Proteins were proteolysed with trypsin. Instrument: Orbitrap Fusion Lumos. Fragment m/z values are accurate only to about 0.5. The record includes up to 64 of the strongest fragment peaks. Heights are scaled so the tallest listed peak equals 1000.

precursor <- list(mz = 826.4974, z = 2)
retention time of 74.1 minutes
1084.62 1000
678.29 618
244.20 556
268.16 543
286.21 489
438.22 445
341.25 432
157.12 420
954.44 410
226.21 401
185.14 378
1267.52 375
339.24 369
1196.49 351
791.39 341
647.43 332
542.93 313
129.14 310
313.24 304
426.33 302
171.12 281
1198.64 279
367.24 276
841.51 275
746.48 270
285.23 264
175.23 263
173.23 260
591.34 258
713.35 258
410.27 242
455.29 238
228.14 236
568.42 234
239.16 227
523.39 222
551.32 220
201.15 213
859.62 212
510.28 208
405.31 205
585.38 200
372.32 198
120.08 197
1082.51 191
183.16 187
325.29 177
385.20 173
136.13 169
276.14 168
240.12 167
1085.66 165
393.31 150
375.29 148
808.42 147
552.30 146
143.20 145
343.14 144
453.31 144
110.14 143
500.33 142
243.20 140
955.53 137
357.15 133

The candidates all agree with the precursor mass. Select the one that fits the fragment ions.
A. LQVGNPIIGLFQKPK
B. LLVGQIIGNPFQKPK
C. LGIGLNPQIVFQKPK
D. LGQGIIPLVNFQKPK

Option C, LGIGLNPQIVFQKPK. Number of matched b and y ions: 5 for A, 5 for B, 12 for C and 5 for D.

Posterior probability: 99%
Fragment ions:
immonium F	120.08
y1-18	129.14
a2	143.20
b2	171.12
y2-18	226.21
y2	244.20
a4	313.24
b4	341.25
y3	372.32
a5	426.33
y4	500.33
y9(2+)	542.93
b6-17	551.32
b6	568.42
y5	647.43
y6	746.48
y7-18	841.51
y7	859.62
y9	1084.62
y9 iso1	1085.66
y10	1198.64